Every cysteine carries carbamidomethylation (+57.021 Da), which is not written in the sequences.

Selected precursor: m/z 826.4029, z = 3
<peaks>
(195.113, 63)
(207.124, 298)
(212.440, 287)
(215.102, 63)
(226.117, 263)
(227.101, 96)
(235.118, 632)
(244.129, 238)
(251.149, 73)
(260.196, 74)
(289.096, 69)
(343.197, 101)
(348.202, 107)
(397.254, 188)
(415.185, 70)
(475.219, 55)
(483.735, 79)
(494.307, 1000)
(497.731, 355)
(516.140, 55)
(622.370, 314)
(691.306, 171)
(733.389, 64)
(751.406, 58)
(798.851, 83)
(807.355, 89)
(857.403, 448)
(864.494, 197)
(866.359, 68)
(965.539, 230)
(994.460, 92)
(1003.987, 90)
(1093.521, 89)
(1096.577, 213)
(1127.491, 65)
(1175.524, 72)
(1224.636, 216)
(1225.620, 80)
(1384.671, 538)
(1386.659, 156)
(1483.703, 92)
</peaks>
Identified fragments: 207.124 = internal-PH-CO, 226.117 = b2-H2O, 227.101 = b2-NH3, 235.118 = internal-PH, 244.129 = b2, 251.149 = internal-HL, 260.196 = y2, 289.096 = internal-CGA, 348.202 = internal-PHL, 397.254 = y3, 475.219 = internal-MTLE, 494.307 = y4, 497.731 = b9^2, 622.370 = y6, 691.306 = b13^2, 733.389 = y7-H2O, 751.406 = y7, 798.851 = b15-NH3^2, 807.355 = b15^2, 857.403 = b8, 864.494 = y8, 965.539 = y9, 994.460 = b9, 1093.521 = b10, 1096.577 = y10, 1224.636 = y12, 1384.671 = y13
Interpretation: KDIDAANEHVCGAMTLEGAPHLK
Reliability: high, 99%
Mods: only the fixed ones
Theoretical neutral mass: 2476.1839 Da
Precursor error: +1.2 ppm
Cleavages seen: 13 of 22
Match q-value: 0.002
Measured neutral mass: 2476.187 Da
Order not shown by the fragments: K1-D2, I3-E8, G12-A13, G18-A19, L22-K23

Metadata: Species of origin: Hyphomicrobium sp. MC8b. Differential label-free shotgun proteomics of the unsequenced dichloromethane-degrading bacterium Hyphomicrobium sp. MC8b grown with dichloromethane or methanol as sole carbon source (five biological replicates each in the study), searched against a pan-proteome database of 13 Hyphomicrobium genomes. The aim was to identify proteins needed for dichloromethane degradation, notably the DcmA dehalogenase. Sample details: strain: MC8b; material: cells; medium: mineral minimal medium; time: exponential phase; genome: PRJEB40967. The peptides result from digestion with trypsin. Mass spectrometer: Q Exactive HF.